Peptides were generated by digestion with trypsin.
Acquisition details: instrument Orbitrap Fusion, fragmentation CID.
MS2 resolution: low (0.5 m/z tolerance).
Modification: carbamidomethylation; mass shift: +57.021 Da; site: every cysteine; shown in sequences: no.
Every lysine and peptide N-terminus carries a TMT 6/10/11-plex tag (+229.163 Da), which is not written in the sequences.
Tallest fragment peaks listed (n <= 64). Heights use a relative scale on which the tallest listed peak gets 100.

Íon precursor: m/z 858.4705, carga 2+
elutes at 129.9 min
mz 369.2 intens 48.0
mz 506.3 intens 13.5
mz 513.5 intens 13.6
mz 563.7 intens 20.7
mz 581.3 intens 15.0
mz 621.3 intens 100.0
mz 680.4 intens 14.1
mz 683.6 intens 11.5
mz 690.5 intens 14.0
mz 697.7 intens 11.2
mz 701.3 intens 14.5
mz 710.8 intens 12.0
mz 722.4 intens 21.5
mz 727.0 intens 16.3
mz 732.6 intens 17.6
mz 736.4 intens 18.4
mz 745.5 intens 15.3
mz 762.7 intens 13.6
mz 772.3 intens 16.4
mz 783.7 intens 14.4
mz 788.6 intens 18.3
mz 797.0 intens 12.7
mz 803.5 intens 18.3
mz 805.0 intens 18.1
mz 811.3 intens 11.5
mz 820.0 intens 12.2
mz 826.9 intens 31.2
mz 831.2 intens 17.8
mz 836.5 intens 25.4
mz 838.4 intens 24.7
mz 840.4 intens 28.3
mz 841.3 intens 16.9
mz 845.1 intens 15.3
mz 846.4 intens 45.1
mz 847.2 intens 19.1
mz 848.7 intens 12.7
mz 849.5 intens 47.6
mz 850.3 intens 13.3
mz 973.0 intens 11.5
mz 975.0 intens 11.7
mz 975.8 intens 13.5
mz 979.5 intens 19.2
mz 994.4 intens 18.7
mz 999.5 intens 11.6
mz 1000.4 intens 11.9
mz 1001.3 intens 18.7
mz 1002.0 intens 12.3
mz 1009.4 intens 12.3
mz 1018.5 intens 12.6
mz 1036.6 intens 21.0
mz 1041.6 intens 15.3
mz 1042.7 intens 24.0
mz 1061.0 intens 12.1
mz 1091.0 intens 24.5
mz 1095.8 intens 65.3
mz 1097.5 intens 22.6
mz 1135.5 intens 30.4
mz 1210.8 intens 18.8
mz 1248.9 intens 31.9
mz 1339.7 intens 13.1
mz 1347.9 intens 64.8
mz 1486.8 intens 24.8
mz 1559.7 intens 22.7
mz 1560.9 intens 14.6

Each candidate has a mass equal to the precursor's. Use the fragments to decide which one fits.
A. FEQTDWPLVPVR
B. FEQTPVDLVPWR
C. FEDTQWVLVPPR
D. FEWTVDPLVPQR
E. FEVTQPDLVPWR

FEDTQWVLVPPR, choice C.

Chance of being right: 99%
Peak labels: 369.2 (y3) | 506.3 (b2) | 581.3 (y5) | 621.3 (b3) | 680.4 (y6) | 722.4 (b4) | 849.5 (parent-H2O++) | 994.4 (y8) | 1018.5 (b6-H2O) | 1036.6 (b6) | 1095.8 (y9) | 1135.5 (b7) | 1210.8 (y10) | 1248.9 (b8) | 1339.7 (y11) | 1347.9 (b9)